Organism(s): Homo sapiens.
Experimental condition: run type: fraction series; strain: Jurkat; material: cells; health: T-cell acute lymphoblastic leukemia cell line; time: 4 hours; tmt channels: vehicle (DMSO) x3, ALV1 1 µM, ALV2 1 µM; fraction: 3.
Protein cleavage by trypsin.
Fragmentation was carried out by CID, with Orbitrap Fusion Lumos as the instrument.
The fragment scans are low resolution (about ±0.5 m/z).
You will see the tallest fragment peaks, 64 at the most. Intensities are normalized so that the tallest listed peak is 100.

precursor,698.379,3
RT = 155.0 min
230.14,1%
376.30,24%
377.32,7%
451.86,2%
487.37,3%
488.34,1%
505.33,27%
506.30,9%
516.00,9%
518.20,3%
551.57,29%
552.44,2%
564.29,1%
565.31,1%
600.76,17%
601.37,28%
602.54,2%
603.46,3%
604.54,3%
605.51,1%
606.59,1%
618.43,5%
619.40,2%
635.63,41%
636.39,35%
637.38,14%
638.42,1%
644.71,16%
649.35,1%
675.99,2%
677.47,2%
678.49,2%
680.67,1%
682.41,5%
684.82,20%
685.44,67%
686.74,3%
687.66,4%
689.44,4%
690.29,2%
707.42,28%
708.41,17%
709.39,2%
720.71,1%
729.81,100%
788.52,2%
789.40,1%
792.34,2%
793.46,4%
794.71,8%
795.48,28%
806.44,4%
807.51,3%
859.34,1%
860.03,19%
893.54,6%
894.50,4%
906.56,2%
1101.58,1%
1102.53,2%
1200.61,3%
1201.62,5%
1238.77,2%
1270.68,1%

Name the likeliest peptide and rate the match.
(+229.16)-EAAASEIEAVSVAMEK(+229.16)
Confidence: confident

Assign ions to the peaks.
mz,ion
376.30,y_1
377.32,y_1+i
487.37,y_2-H2O
488.34,y_2-H2O+i
505.33,y_2
506.30,y_2+i
516.00,b_8^2
551.57,b_9^2
600.76,b_10^2
618.43,y_3-H2O
619.40,y_3-H2O+i
635.63,b_11-H2O^2
636.39,y_3
637.38,y_3+i
644.71,b_11^2 or y_10-H2O^2
684.82,b_12-H2O^2
689.44,y_4-H2O
690.29,y_4-H2O+i
707.42,y_4
708.41,y_4+i
729.81,b_13^2
794.71,b_14^2
806.44,y_5
807.51,y_5+i
893.54,y_6
1101.58,b_9
1200.61,b_10

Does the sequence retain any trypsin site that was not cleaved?
None.